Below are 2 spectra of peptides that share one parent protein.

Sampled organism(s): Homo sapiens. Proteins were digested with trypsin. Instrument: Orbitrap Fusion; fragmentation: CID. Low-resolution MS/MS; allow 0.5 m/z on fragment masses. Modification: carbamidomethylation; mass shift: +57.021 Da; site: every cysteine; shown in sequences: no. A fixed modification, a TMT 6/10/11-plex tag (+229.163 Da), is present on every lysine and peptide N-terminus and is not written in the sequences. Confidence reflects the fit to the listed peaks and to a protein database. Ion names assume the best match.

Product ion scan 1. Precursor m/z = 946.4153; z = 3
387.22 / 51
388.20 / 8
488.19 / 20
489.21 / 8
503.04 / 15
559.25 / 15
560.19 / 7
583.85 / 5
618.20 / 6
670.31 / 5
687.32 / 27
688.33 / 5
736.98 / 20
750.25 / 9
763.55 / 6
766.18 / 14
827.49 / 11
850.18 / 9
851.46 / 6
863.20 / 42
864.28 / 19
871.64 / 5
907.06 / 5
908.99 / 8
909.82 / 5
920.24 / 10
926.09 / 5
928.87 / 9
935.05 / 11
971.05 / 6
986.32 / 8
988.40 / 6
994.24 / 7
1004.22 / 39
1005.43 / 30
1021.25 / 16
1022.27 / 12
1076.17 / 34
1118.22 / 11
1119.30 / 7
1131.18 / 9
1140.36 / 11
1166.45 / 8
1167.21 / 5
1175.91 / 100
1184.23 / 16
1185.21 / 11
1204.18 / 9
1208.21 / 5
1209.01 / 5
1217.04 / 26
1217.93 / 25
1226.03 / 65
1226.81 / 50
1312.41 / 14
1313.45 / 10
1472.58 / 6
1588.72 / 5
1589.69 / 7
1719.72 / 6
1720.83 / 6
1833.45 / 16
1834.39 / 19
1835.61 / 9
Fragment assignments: 387.22 (y3); 388.20 (y3 isotope); 488.19 (y4); 559.25 (y5); 560.19 (y5 isotope); 687.32 (y6); 688.33 (y6 isotope); 750.25 (b4); 763.55 (y13^2+); 827.49 (y14^2+); 850.18 (y7); 863.20 (b5); 864.28 (b5 isotope); 907.06 (y8); 920.24 (b6); 986.32 (y9-H2O); 994.24 (b15^2+); 1004.22 (y9); 1021.25 (b7); 1022.27 (b7 isotope); 1076.17 (b16^2+); 1118.22 (y10 or y19^2+); 1140.36 (b17^2+); 1175.91 (b18^2+); 1184.23 (b8); 1185.21 (b8 isotope); 1217.04 (b19-H2O^2+); 1226.03 (b19^2+); 1312.41 (b9); 1313.45 (b9 isotope); 1472.58 (b10); 1719.72 (b12); 1720.83 (b12 isotope); 1833.45 (b13); 1834.39 (b13 isotope)
Peptide call: CVNM(+15.99)IGTYQCSCNPGYQATPDR
Conf.: firm

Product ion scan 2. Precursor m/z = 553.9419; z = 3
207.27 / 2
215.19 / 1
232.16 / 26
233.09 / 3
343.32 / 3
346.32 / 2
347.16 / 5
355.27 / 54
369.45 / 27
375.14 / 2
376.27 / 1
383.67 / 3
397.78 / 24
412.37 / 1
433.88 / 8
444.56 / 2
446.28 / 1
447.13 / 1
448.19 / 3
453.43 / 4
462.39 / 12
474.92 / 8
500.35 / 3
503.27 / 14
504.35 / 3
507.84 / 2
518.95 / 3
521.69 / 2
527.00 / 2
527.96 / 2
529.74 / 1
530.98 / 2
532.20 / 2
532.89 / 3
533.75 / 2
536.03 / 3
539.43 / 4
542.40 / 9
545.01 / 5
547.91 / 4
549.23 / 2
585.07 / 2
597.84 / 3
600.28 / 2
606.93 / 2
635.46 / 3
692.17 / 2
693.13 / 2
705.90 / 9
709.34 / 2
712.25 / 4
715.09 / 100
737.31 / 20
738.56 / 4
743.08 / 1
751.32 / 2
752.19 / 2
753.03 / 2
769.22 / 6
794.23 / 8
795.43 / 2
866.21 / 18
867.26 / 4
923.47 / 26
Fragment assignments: 232.16 (y2); 343.32 (b1); 347.16 (y3); 369.45 (b4^2+); 397.78 (b5^2+); 448.19 (y4); 462.39 (y9^2+); 474.92 (b7^2+); 503.27 (b2); 504.35 (b2 isotope); 532.20 (y5-NH3); 705.90 (b11-H2O^2+); 712.25 (y6); 715.09 (b11^2+); 737.31 (b4); 769.22 (y7); 794.23 (b5); 795.43 (b5 isotope); 866.21 (y8); 867.26 (y8 isotope); 923.47 (y9)
Peptide call: ICPHGPGYTTDGR
Conf.: firm

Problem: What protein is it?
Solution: Fibrillin-2 (FBN2, P35556).